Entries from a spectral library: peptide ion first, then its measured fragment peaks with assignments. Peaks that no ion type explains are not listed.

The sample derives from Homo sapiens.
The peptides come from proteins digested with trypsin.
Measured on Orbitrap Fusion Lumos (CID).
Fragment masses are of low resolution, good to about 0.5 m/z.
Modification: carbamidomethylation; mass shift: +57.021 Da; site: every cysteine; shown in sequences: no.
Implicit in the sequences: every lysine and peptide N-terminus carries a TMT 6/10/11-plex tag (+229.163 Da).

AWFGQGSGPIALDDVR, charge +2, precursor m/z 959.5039
274.2	23	y2
389.2	13	y3
459.2	9	a2
487.2	20	b2 or y4-17
504.4	7	y4
606.4	7	a3
617.3	9	y5
634.4	23	b3
688.3	16	y6
691.4	13	b4
791.4	9	a5
819.4	21	b5
820.4	7	b5 isotope
876.5	15	b6
938.5	10	y9-17
939.5	7	y9-17 isotope
950.7	35	precursor-18^2
1020.3	8	b8
1042.7	14	y10
1099.5	23	y11 or b9-18
1202.6	7	a10
1230.6	22	b10
1284.7	30	y13
1285.7	8	y13 isotope
1301.7	11	b11
1414.7	14	b12 or y14-17
1431.7	31	y14
1432.7	8	y14 isotope
1529.7	30	b13
1530.8	10	b13 isotope
1617.9	22	y15
1644.8	100	b14
1645.7	21	b14 isotope
1743.9	10	b15
Chance of being right: 99%

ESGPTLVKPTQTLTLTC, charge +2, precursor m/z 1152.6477
359.2	4	b1
446.1	4	b2
503.2	4	b3
636.1	16	b8^2
701.4	5	b5
786.5	5	a6
799.4	18	b11^2
814.5	12	b6
849.9	30	b12^2
892.4	10	y14-18^2
906.5	57	b13^2
913.6	24	b7
914.6	14	b7 isotope
957.0	100	b14^2
1017.4	4	y9-17
1034.6	9	y9
1270.8	42	b8
1374.9	4	y10-17
1391.8	16	y10
1490.9	4	y11
Chance of being right: 99%

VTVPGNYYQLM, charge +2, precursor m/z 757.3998
263.1	4	y2
391.2	3	y3
430.3	7	b2
511.3	5	b3-18
529.3	100	b3
530.4	7	b3 isotope
554.1	10	y4
626.4	34	b4
717.3	5	y5
748.5	5	precursor-18^2
797.4	8	b6
960.7	33	b7
985.7	86	y8
1123.5	9	b8
1124.4	4	b8 isotope
1251.7	18	b9
1252.6	3	b9 isotope
Chance of being right: 99%

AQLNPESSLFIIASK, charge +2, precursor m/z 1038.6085
376.3	22	y1
429.1	36	b2
463.2	21	y2
534.4	36	y3
542.4	29	b3
647.5	29	y4
656.4	100	b4
657.3	43	b4 isotope
760.4	22	y5
882.3	27	b6
883.4	16	b6 isotope
907.6	20	y6
1090.7	23	y8-17
1107.8	23	y8
1194.8	24	y9
1195.9	16	y9 isotope
1420.9	49	y11
1429.8	21	b11
1535.0	17	y12
1543.1	18	b12
Chance of being right: 99%